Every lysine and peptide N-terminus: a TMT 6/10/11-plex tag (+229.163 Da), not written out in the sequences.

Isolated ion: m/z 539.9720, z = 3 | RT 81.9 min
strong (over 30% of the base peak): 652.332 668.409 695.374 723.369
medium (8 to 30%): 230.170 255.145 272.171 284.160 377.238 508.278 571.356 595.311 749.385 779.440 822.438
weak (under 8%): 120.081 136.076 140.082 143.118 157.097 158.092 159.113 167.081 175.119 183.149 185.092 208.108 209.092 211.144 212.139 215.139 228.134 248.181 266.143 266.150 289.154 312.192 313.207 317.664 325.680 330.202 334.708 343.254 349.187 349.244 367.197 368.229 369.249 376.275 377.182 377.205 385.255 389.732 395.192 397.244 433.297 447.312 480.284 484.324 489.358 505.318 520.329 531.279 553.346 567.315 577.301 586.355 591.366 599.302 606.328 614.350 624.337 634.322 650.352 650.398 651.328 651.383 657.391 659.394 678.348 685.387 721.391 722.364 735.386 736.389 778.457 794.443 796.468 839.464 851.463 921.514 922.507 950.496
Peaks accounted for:
175.119: y(1)+ +R
272.171: y(2)+ +P
385.255: y(3)+ +L
484.324: y(4)+ +V
571.356: y(5)+ +S
668.409: y(6)+ +P
334.708: y(6)++
796.468: y(7)+ +Q
377.238: b(1)+ +F
508.278: b(2)+ +M
595.311: b(3)+ +S
652.332: b(4)+ +G
723.369: b(5)+ +A
822.438: b(6)+ +V
950.496: b(7)+ +Q
158.092: y(1)-NH3+
255.145: y(2)-NH3+
368.229: y(3)-NH3+
553.346: y(5)-H2O+
650.398: y(6)-H2O+
651.383: y(6)-NH3+
778.457: y(7)-H2O+
779.440: y(7)-NH3+
389.732: y(7)-H2O++
577.301: b(3)-H2O+
634.322: b(4)-H2O+
349.244: a(1)+
480.284: a(2)+
567.315: a(3)+
624.337: a(4)+
695.374: a(5)+
794.443: a(6)+
922.507: a(7)+
157.097: int(PS-CO)
167.081: int(PS-H2O)
183.149: int(LP-CO)
185.092: int(PS)
211.144: int(LP)
228.134: int(VQ)
266.150: int(PSV-H2O)
284.160: int(PSV)
397.244: int(PSVL)
120.081: imm(F)
230.170: tag ion
Peptide: FMSGAVQPSVLPR (confidence 99%)
Formula: C70[13C]4H121N18[15N]O19S
Monoisotopic mass: 1616.8911 Da
Bond coverage: 12 of 12
Protein match: SD07787p (Mipep, Q8T8Q1)
Measured neutral mass: 1616.894 Da
Residues whose order the peaks leave open: none

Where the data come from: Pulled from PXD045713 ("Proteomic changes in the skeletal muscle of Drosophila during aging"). The sample comes from Drosophila melanogaster. The sample: run type: fraction series; strain: w1118; material: thorax (skeletal muscle), male; mixed conditions: age 1 week and 8 weeks; fraction: 9. Enzyme: trypsin. Tandem mass spectra were obtained on Orbitrap Fusion by means of HCD fragmentation.